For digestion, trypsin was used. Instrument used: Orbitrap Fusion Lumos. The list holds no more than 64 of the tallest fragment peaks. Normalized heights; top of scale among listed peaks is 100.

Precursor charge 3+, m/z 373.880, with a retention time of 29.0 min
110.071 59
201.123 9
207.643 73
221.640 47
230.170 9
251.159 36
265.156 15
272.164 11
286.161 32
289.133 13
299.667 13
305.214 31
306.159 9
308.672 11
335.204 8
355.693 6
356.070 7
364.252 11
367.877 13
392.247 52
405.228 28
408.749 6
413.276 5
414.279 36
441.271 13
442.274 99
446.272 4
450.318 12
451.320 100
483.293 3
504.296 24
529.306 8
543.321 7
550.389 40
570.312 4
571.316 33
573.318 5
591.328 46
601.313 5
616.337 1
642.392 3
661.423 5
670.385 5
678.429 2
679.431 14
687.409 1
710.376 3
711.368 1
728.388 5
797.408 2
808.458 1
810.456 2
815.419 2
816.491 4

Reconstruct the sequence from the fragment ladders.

Precursor m/z 373.880 at 3+ works out to 1118.618 Da neutral mass.

Reading from the C-terminal end, the y series starts at water plus a proton (19.018):
y2 306.159: +287.141 = perhaps M + R, or T + W (order unknown)
y3 405.228: +99.069 = V
y4 504.296: +99.068 = V
y5 591.328: +87.032 = S
y6 728.388: +137.060 = H
The whole peptide (MH+) lies 391.24 above the last y ion, matching S with the terminal +304.21

b ladder, starting at 1.007 for a proton, read from the N-terminus:
b1 392.247: +391.240 = S with the terminal +304.21
b2 529.306: +137.059 = H
b3 616.337: +87.031 = S

Combined: [+304.2071]-SHSVV<287.141>. These steps give only the mass of each gap.

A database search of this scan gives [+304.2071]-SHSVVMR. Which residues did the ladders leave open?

287.141 Da is MR, whose residues add up to 287.142.
The peptide's calculated mass is 1118.619 Da.

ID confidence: very high, 98%
Fragment ions: immonium H = 110.07; b2^2 = 265.16; y2-NH3 = 289.13; b3-H2O^2 = 299.67; cleaved tag = 305.21; y2 = 306.16; b3^2 = 308.67; y6-H2O^2 = 355.69; a1 = 364.25; precursor-H2O^3 = 367.88; b1 = 392.25; y3 = 405.23; y4 = 504.30; b2 = 529.31; y5-H2O = 573.32; y5 = 591.33; b3 = 616.34; y6-H2O = 710.38; y6 = 728.39